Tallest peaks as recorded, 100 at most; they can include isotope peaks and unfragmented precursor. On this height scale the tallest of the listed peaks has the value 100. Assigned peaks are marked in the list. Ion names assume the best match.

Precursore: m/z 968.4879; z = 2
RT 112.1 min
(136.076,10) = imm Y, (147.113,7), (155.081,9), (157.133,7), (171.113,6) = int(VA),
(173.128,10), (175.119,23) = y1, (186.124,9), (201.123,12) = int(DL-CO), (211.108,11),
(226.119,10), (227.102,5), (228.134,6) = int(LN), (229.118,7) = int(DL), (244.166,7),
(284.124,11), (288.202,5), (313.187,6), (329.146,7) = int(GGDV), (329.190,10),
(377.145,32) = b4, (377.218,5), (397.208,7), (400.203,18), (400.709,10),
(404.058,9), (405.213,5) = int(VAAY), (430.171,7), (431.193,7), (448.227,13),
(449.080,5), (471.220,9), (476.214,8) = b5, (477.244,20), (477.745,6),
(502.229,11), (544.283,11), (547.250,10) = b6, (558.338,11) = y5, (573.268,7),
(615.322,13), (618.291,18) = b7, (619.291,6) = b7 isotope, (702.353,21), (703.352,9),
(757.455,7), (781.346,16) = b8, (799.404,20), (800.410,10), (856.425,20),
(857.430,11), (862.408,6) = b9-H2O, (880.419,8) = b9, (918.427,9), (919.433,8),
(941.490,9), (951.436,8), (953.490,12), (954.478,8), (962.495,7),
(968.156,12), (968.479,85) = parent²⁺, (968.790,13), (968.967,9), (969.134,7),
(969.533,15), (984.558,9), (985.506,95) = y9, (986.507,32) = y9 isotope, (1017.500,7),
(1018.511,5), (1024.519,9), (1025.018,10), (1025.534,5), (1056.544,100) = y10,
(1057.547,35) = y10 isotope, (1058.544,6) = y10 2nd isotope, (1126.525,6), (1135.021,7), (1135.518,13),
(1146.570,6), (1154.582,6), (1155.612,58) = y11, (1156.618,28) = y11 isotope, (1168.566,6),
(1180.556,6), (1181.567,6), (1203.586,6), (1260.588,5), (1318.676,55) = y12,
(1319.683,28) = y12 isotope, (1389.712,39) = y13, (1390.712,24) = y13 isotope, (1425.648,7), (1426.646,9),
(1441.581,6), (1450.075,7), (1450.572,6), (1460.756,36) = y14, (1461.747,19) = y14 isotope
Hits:
- FGGDVAAYVAPTNDLNGVR (good, 90%)
Modifications: none; Elemental formula: C85H130N24O28; Theoretical neutral mass: 1934.9486 Da; Error: +6.5 ppm; Share of listed intensity explained: 57%; Bond coverage: 9 of 18; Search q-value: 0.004

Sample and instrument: The study's record names Homo sapiens and Mus musculus. The protease used was trypsin. Instrument | Q Exactive.